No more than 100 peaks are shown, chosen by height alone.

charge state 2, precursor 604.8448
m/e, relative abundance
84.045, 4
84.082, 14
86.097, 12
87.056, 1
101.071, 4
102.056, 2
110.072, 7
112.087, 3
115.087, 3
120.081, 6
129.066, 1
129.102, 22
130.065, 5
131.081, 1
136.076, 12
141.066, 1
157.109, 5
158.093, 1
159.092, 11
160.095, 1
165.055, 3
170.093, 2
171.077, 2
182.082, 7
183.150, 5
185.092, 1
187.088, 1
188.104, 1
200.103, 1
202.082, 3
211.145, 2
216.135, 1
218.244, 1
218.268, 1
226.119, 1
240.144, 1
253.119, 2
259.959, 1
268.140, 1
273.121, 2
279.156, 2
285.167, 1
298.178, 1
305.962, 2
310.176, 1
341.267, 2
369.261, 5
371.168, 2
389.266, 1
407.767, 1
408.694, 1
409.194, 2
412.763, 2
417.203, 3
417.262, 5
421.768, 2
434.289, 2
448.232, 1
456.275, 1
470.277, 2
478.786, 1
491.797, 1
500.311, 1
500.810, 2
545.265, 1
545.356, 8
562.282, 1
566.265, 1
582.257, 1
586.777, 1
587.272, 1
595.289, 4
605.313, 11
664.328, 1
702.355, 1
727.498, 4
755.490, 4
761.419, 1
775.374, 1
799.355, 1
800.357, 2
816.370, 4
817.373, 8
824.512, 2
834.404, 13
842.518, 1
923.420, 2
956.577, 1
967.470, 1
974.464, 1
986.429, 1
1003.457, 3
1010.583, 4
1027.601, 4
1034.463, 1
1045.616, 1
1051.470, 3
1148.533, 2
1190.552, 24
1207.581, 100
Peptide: RFIKPLSNAY (99%)
Monoisotopic mass: 1207.6713 Da; Matched intensity: 25%; Bonds covered: 6 of 9; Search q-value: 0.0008; From protein: COP9 signalosome complex subunit 3 (COPS3, Q9UNS2); Residues: 251-260; Residues the ladder does not order: R1-I3, P5-L6
Fragment ions:
84.082	imm. K-NH3
86.097	imm. L/I
87.056	imm. N
112.087	imm. R-NH3
120.081	imm. F
136.076	imm. Y
182.082	y1
253.119	y2
273.121	internal-SNA
298.178	internal-PLS
389.266	a3
412.763	b7-H2O++
417.262	b3
421.768	b7++
470.277	b8-NH3++
478.786	b8++
545.356	b4
664.328	y6
727.498	a6
755.490	b6
824.512	b7-H2O
842.518	b7
956.577	b8
1010.583	b9-NH3
1027.601	b9

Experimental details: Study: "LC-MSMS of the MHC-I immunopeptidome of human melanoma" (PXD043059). The sample was prepared from Homo sapiens. The workflow contained no protease digestion step. The data come from orbitrap.